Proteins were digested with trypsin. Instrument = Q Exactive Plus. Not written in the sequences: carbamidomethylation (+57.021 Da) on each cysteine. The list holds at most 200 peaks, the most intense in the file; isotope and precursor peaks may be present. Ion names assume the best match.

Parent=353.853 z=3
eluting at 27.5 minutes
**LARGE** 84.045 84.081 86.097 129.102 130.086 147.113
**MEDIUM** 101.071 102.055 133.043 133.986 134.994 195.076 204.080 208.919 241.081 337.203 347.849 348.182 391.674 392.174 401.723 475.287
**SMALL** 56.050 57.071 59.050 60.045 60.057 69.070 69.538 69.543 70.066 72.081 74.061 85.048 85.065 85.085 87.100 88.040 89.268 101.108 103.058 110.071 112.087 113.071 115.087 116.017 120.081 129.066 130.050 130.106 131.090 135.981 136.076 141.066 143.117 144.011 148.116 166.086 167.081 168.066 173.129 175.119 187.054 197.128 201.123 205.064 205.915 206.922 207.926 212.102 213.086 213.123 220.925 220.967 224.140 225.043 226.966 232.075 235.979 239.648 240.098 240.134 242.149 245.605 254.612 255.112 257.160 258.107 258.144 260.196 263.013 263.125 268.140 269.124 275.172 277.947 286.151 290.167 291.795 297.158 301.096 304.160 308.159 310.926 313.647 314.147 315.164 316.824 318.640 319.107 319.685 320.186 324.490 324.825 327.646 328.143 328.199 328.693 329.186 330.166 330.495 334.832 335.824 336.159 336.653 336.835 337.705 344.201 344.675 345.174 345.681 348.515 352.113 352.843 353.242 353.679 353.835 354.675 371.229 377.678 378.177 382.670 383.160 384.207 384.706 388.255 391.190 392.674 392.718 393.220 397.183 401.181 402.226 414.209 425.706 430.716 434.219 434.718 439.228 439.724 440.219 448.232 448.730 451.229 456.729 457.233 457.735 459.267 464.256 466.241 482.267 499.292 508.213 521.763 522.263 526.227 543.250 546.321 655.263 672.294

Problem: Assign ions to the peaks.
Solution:
147.113 → y_1
74.061 → y_1^2
260.196 → y_2
388.255 → y_3
337.203 → y_5^2
401.723 → y_6^2
466.241 → y_7^2
258.107 → b_2
543.250 → b_4
672.294 → b_5
336.653 → b_5^2
129.102 → y_1-H2O
130.086 → y_1-NH3
371.229 → y_3-NH3
328.199 → y_5-H2O^2
328.693 → y_5-NH3^2
392.718 → y_6-H2O^2
240.098 → b_2-H2O
241.081 → b_2-NH3
526.227 → b_4-NH3
263.125 → b_4-H2O^2
655.263 → b_5-NH3
327.646 → b_5-H2O^2
391.674 → b_6-H2O^2
101.071 → a_1
347.849 → parent-H2O^3
414.209 → int REQ
84.045 → imm E-H2O
84.081 → imm K-NH3
86.097 → imm L/I
101.108 → imm K
102.055 → imm E
112.087 → imm R-NH3
85.048 → imm E-H2O iso1
85.085 → imm K-NH3 iso1
87.100 → imm L/I iso1
103.058 → imm E iso1
130.106 → y_1-H2O iso1
131.090 → y_1-NH3 iso1
148.116 → y_1 iso1
337.705 → y_5^2 iso1
348.182 → parent-H2O^3 iso1
348.515 → parent-H2O^3 iso2
392.174 → b_6-H2O^2 iso1
392.674 → b_6-H2O^2 iso2
393.220 → y_6-H2O^2 iso1
402.226 → y_6^2 iso1

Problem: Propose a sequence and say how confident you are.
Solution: QEEREQIK
Confidence: 99%
Alternative assignments: none close

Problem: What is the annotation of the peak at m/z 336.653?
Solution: Peak m/z 336.653 -> b_5^2: the first 5 residues (QEERE), charge 2+.

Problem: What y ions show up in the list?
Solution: y1, y2, y3, y5, y6 and y7.

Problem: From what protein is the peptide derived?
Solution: Keratin, type II cytoskeletal 7 (KRT7, Q29S21, Bos taurus), residues 90 to 97; number of other genes with the same peptide: 1.

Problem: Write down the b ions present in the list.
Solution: b2, b4 and b5.